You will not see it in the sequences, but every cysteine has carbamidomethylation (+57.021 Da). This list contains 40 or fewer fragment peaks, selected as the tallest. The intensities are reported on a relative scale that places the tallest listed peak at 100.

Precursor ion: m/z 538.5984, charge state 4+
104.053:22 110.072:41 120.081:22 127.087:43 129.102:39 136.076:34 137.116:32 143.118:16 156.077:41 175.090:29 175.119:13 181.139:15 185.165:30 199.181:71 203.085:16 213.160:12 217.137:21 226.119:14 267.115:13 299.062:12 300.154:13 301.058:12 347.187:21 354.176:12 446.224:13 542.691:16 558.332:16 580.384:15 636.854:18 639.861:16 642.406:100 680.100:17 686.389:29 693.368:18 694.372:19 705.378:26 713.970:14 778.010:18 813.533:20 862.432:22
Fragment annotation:
y_1+ 175.12
y_11++ 713.97
y_12++ 778.01
y_13++ 813.53
y_13+++ 542.69
y_14+++ 580.38
y_16+++ 642.41
y_17+++ 680.10
a_2+ 199.18
int. IGE 300.15
Proposed peptides:
* LIGELAKEIRKKKDLKIR - highly likely, 90%
PTMs: none; Theoretical neutral mass: 2150.3627 Da; Mass error: +0.8 ppm; Explained intensity: 30%; Taxon: Homo sapiens; Neutral mass: 2150.364 Da

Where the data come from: organism=Homo sapiens. Sample details: strain: MCF-7; material: cell lysate; method: SILAC, Q Exactive; silac pair: MCF-7 vs MCF-7 control. The protease used was trypsin. The fragments were produced by HCD.